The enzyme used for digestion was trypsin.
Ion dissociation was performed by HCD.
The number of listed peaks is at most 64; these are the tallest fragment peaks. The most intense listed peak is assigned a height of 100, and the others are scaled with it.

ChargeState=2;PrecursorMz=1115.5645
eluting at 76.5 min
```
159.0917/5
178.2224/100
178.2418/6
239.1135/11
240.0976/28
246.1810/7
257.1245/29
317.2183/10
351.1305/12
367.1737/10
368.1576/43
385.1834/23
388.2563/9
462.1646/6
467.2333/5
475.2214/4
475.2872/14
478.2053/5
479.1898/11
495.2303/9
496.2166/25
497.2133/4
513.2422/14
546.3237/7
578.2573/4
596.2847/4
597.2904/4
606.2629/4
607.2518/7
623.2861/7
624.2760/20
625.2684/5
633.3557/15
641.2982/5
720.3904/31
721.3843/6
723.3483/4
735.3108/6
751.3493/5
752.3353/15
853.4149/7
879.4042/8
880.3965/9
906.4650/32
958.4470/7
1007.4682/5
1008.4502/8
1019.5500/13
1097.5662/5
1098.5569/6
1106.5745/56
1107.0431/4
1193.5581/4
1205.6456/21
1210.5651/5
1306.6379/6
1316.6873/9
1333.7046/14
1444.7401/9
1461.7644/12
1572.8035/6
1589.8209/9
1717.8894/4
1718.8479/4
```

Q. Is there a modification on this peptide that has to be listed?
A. None to report.

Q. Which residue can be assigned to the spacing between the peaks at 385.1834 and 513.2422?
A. The gap equals 128.0588 and corresponds to glutamine (Q), which has a residue mass of 128.0586.

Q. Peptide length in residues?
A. It contains 20 residues.

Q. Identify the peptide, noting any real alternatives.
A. QQQQQQQQVSLWSSASAAVK (99%)

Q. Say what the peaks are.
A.
m/z 159.09: immonium W
m/z 239.11: b2-H2O
m/z 240.10: b2-NH3
m/z 246.18: y2
m/z 257.12: b2
m/z 317.22: y3
m/z 367.17: b3-H2O
m/z 368.16: b3-NH3
m/z 385.18: b3
m/z 388.26: y4
m/z 475.29: y5
m/z 495.23: b4-H2O
m/z 496.22: b4-NH3
m/z 513.24: b4
m/z 546.32: y6
m/z 623.29: b5-H2O
m/z 624.28: b5-NH3
m/z 633.36: y7
m/z 641.30: b5
m/z 720.39: y8
m/z 751.35: b6-H2O
m/z 752.34: b6-NH3
m/z 879.40: b7-H2O
m/z 880.40: b7-NH3
m/z 906.47: y9
m/z 1007.47: b8-H2O
m/z 1008.45: b8-NH3
m/z 1019.55: y10
m/z 1106.57: y11
m/z 1107.04: precursor-NH3^2
m/z 1193.56: b10-H2O
m/z 1205.65: y12
m/z 1306.64: b11-H2O
m/z 1316.69: y13-NH3
m/z 1333.70: y13
m/z 1444.74: y14-NH3
m/z 1461.76: y14
m/z 1572.80: y15-NH3
m/z 1589.82: y15
m/z 1717.89: y16